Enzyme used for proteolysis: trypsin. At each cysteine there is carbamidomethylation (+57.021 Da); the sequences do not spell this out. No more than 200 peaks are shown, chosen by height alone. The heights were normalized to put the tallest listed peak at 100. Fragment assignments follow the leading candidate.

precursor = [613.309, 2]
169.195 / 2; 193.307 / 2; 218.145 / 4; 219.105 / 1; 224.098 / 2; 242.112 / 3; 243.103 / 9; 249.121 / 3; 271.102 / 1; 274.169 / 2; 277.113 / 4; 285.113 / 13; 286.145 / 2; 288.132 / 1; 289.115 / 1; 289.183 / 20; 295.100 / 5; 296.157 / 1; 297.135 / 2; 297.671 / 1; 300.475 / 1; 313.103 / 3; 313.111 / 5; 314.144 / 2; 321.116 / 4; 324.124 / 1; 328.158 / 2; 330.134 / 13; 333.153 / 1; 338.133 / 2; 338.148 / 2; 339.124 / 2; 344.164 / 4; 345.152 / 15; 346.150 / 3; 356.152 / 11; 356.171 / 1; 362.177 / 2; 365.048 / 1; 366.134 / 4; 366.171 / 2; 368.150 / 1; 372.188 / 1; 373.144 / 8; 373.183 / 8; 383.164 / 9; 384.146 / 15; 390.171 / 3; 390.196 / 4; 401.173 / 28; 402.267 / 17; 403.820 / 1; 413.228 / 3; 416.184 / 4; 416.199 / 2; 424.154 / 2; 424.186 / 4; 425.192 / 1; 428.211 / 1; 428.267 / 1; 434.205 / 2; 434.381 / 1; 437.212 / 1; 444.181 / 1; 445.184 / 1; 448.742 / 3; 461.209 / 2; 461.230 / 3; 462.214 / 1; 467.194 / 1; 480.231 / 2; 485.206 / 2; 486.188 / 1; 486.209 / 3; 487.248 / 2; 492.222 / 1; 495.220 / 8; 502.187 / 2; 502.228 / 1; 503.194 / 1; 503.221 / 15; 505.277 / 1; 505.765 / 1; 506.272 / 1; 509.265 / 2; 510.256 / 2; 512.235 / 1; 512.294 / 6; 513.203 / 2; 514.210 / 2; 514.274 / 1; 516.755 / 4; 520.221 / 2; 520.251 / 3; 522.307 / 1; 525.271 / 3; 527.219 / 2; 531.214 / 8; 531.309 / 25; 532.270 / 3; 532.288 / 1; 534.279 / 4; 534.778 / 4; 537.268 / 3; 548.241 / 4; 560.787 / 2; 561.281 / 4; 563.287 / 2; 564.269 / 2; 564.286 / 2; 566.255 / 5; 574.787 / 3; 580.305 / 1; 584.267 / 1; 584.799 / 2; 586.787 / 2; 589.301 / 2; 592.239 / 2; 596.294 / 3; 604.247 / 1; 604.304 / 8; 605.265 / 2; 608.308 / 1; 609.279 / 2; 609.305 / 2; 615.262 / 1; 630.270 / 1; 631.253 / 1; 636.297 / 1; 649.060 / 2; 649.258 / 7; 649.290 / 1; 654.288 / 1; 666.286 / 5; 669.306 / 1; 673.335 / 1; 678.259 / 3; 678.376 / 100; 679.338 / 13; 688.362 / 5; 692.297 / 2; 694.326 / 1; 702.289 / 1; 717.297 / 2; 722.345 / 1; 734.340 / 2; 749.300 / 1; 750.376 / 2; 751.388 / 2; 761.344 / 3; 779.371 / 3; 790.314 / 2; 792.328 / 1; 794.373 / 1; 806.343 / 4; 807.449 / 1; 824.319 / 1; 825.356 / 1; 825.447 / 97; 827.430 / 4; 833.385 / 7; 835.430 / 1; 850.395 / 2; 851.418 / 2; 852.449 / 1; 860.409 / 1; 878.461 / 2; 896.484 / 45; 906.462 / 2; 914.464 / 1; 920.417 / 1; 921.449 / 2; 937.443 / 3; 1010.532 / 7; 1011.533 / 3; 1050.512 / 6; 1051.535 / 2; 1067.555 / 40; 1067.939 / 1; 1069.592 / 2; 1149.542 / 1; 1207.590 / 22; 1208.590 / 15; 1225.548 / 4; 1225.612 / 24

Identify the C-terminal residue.
Lysine (K)

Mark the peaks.
y2 +AK: 218.145
y3 +A: 289.183
y4 +I: 402.267
y5 +E: 531.309
y6 +F: 678.376
y7 +F: 825.447
y7 2+: 413.228
y8 +A: 896.484
y8 2+: 448.742
y9 +N: 1010.532
y9 2+: 505.765
y10 +G: 1067.555
y10 2+: 534.279
b4: 330.134
b5 +A: 401.173
b6 +F: 548.241
b9 +FEI: 937.443
y5-NH3: 514.274
y7-H2O: 807.449
y8-H2O: 878.461
y10-NH3: 1050.512
y10-H2O 2+: 525.271
y11-H2O 2+: 560.787
y11-NH3 2+: 561.281
b4-NH3: 313.111
b5-H2O: 383.164
b5-NH3: 384.146
b6-NH3: 531.214
b8-H2O: 806.343
b9-NH3: 920.417
a5: 373.183
a6: 520.251
p-H2O 2+: 604.304
p: 1225.612
internal AGNA: 314.144
internal NAF: 333.153
internal GNAF: 390.171
internal FFE: 424.186
internal AFFE: 495.220
internal FFEI: 537.268
internal FFE 13C: 425.192
y9 2+ 13C: 506.272
y10 2+ 13C: 534.778
y9 13C: 1011.533

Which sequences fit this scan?
SAGNAFFEIAAK (secure, 99%)

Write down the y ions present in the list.
y2, y3, y4, y5, y6, y7, y8, y9 and y10.

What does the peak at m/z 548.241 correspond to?
The signal at m/z 548.241 is annotated b6: the first 6 residues (SAGNAF), charge 1+.

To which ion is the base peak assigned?
m/z 678.376 represents y6, namely the last 6 residues (FEIAAK), charge 1+.

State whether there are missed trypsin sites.
None present.